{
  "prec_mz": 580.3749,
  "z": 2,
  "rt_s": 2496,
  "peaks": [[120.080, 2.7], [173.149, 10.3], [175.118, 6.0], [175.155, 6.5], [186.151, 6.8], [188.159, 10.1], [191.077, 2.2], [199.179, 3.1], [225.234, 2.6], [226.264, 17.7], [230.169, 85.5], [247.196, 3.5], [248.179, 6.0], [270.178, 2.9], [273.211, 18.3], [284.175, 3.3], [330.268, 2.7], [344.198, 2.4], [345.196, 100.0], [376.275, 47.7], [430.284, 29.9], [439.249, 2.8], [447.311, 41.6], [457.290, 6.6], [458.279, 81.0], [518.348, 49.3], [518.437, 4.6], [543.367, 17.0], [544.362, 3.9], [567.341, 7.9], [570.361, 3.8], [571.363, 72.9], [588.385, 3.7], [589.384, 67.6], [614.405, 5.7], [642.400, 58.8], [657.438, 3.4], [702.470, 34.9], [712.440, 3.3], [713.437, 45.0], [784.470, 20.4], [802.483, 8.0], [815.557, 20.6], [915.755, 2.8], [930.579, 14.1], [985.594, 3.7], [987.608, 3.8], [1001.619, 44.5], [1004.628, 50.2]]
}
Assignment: (+229.16)-DLLAAAK(+229.16)
P(correct): 0.50
Runners-up: (+229.16)-DIIAAAK(+229.16), 0.50
The I/L forms fit the peaks equally well.
Neutral mass: 1158.735 Da
Fragment matches, assuming the first: 376.275 y(1) +K(+229.16), 447.311 y(2) +A, 518.348 y(3) +A, 589.384 y(4) +A, 702.470 y(5) +L, 815.557 y(6) +L, 345.196 b(1) +(+229.16)-D, 458.279 b(2) +L, 571.363 b(3) +L, 642.400 b(4) +A, 713.437 b(5) +A, 784.470 b(6) +A, 430.284 a(2), 543.367 a(3), 614.405 a(4), 230.169 whole tag

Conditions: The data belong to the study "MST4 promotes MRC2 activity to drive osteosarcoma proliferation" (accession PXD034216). Source organism: Homo sapiens. Conditions of this sample: strain: SaOS-2; material: osteosarcoma cells; tmt mix: MST4 overexpression and empty vector control, three replicates each. Proteolytic enzyme: trypsin. Instrument: Orbitrap Fusion (fragmentation by HCD).